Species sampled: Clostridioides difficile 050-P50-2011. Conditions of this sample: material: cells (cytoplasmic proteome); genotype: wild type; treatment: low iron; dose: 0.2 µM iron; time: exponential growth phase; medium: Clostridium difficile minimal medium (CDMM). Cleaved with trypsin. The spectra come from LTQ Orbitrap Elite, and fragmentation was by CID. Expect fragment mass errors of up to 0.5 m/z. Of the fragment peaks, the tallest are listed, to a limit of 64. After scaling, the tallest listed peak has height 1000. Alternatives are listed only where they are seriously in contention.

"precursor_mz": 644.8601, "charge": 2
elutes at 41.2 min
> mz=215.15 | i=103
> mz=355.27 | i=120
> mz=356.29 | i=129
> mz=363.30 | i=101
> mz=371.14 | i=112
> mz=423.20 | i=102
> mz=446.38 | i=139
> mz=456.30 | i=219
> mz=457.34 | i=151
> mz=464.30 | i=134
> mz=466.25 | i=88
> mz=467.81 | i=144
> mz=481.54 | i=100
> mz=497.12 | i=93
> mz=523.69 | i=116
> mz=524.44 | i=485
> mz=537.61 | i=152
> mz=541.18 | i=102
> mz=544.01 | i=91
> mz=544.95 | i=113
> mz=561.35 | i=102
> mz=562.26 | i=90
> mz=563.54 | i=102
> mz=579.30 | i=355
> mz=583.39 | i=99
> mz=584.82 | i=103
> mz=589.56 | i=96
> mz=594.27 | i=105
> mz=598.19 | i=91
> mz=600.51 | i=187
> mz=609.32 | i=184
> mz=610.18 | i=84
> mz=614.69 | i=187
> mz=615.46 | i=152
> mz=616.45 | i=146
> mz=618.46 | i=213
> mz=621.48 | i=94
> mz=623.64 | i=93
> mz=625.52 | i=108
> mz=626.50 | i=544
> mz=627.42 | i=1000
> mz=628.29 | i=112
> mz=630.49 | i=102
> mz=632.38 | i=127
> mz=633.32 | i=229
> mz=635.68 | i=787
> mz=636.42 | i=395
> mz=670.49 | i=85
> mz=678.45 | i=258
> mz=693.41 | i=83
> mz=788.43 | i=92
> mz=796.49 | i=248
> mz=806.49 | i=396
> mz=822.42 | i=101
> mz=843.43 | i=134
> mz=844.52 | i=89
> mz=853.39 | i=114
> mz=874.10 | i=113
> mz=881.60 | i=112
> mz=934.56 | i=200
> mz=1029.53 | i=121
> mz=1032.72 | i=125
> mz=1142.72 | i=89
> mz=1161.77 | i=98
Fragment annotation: 446.38 y4; 561.35 y5 +D; 1032.72 y10; 843.43 b8; 1029.53 b10 +SV; 1142.72 b11 +L; 635.68 prec-H2O++; 844.52 b8 M+1
Putative peptide: KQSAEALDSVLK (99%)
PTMs: none
Calculated monoisotopic mass: 1287.7034 Da
Precursor mass error: +1.7 ppm
Intensity explained: 14%
Bonds covered: 5 of 11
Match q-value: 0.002
Observed mass: 1287.706 Da